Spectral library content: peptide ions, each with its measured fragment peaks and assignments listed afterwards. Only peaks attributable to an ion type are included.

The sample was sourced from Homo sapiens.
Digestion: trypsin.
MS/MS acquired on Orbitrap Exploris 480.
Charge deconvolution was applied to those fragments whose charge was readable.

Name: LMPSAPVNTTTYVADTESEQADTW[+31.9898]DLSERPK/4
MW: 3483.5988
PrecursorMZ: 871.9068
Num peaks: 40
244.165 14 y2
245.132 37 b2
256.129 23 int(PSA)
263.139 9 int(YV)
265.118 14 int(TY)
286.139 8 int(VAD)
311.171 21 int(PVN)
334.174 13 int(YVA)
400.267 15 y3
412.219 10 int(PVNT)
452.251 19 int(PSAPV)
500.253 9 b5
566.291 26 int(PSAPVN)
616.341 26 y5
729.426 30 y6
739.349 8 y12^2
844.453 12 y7
847.386 31 y14^2
911.909 19 y15^2
962.432 29 y16^2
1010.941 9 y17-18^2
1019.945 55 y17^2
1045.496 9 y8-17
1046.460 18 y18-18^2
1055.464 100 y18^2
1062.518 10 y8
1080.834 18 y29^3
1095.554 9 b11-18
1104.999 46 y19^2
1113.563 8 b11
1163.569 35 y9
1186.531 26 y20^2
1237.055 20 y21^2
1278.597 36 y10
1287.578 8 y22^2
1349.634 35 y11
1460.671 8 y12-17
1477.695 18 y12
1606.734 9 y13
1693.766 16 y14
Reliability: 90%

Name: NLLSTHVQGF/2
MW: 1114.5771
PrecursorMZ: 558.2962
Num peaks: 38
166.086 12 y1
183.113 13 int(LS-18)
200.139 100 a2
201.125 2 int(LS)
211.108 1 b2-17
223.107 11 y2
228.134 36 b2
237.134 3 int(HV)
239.114 2 int(TH)
308.135 1 int(STH-18)
323.208 1 b3-18
324.190 2 b3-17
326.146 8 int(STH)
333.156 3 y3-18
334.140 1 y3-17
338.182 2 int(THV)
341.218 13 b3
351.166 3 y3
365.193 2 int(HVQ)
425.214 12 int(STHV)
438.239 2 b8-18^2
439.230 9 int(LSTH)
549.786 1 p-17^2
587.293 6 y5
638.362 2 a6
648.348 2 b6-18
649.336 1 b6-17
666.357 11 b6
688.341 5 y6
757.365 1 y7-18
758.347 3 y7-17
765.425 3 b7
775.372 25 y7
870.445 3 y8-18
871.437 4 y8-17
876.460 1 b8-17
888.457 39 y8
893.484 5 b8
Reliability: 99%

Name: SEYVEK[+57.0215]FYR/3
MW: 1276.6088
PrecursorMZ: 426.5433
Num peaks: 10
136.076 100 immonium Y
158.092 4 y1-17
175.119 33 y1
189.087 72 a2
217.082 20 b2
338.183 8 y2
391.204 4 y5-18^2
485.249 17 y3
670.366 10 y4
799.408 19 y5
Reliability: 90%